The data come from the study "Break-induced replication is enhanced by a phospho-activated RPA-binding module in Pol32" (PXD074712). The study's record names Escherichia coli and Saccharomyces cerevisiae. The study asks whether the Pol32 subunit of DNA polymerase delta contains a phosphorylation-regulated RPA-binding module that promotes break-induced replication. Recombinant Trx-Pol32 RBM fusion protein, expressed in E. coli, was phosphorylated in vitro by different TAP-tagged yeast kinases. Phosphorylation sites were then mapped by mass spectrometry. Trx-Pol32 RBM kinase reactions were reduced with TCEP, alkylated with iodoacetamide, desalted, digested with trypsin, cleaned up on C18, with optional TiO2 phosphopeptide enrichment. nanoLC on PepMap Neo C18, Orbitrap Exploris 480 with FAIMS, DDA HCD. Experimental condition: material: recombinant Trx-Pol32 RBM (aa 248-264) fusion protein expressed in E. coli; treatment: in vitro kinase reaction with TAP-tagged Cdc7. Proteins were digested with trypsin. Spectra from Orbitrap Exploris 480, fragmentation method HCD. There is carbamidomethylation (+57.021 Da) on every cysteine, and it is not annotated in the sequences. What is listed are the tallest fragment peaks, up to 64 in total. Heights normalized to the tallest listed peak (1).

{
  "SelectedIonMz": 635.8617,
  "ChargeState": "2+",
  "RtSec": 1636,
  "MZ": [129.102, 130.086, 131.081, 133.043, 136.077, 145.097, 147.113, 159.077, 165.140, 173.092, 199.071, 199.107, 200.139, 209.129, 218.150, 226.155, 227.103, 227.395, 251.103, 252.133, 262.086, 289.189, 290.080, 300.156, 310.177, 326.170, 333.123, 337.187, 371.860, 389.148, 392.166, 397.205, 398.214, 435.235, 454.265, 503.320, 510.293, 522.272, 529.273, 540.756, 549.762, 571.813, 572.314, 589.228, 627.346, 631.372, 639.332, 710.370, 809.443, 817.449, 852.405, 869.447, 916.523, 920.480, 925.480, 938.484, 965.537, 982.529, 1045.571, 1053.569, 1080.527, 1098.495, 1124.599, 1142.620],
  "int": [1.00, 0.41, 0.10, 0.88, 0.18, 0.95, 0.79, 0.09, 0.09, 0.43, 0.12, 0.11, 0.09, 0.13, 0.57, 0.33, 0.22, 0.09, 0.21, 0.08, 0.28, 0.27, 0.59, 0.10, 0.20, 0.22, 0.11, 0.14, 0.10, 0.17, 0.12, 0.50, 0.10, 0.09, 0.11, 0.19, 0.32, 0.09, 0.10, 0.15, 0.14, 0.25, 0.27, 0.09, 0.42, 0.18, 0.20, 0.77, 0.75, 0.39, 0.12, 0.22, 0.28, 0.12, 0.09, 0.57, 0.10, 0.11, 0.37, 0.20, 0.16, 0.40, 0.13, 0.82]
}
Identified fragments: 147.113 y1 +K; 218.150 y2 +A; 289.189 y3 +A; 503.320 y5 +TL; 631.372 y6 +Q; 817.449 y7 +W; 916.523 y8 +V; 1045.571 y9 +E; 1142.620 y10 +P; 571.813 y10++; 226.155 b2 +KP; 454.265 b4 +EV; 869.447 b7 +WQT; 435.235 b7++; 982.529 b8 +L; 1053.569 b9 +A; 1124.599 b10 +A; 129.102 y1-H2O; 130.086 y1-NH3; 200.139 y2-H2O; 209.129 b2-NH3; 337.187 b3-H2O; 627.346 precursor-NH3++; 326.170 int(PEV); 529.273 int(WQTL); 572.314 y10++ isotope
Top hit: KPEVWQTLAAK (very strong, 99%)
Modified residues: none | Calculated monoisotopic mass: 1269.7081 Da | Share of listed intensity explained: 45% | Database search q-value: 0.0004 | Precursor neutral mass: 1269.709 Da | Order taken from the database: none